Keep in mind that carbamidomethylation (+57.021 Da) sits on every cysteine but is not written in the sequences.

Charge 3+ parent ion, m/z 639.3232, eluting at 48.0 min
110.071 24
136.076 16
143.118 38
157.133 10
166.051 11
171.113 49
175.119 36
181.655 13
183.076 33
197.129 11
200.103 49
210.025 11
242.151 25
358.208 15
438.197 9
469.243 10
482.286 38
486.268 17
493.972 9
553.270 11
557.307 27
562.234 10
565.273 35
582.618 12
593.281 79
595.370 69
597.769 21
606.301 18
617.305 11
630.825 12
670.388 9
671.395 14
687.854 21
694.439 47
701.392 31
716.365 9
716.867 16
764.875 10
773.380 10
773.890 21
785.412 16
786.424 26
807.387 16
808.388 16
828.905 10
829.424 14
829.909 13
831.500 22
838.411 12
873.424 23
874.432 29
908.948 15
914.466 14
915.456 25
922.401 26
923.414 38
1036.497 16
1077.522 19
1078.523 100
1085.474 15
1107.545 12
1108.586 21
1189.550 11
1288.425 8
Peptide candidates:
#1 VAAENGHENYHVLGLHR (prob. 0.99)
Modifications: none | Formula: C83H126N28O25 | Calculated mass: 1914.9449 Da | Error: +1.5 ppm | Intensity explained: 40% | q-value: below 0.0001 | From protein: Possible dioxygenase (Rv3161c, O53311) | Residues: 205-221 | Species: Mycobacterium tuberculosis | Neutral mass: 1914.948 Da | Residues whose order the peaks leave open: H7-E8, G14-H16
Peaks accounted for:
175.119	y1
482.286	y4
595.370	y5
694.439	y6
831.500	y7
1108.586	y9
687.854	y11++
716.365	y12++
773.380	y13++
873.424	y15++
582.618	y15+++
908.948	y16++
606.301	y16+++
171.113	b2
242.151	b3
922.401	b9
1085.474	b10
764.875	y13-NH3++
828.905	y14-H2O++
143.118	a2
110.071	imm. H
136.076	imm. Y
716.867	y12++ isotope

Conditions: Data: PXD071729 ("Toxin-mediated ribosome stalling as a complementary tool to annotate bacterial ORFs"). Taxon: Mycobacterium tuberculosis H37Rv. Digestion of the proteins employed trypsin. Mass spectrometer: Orbitrap Eclipse.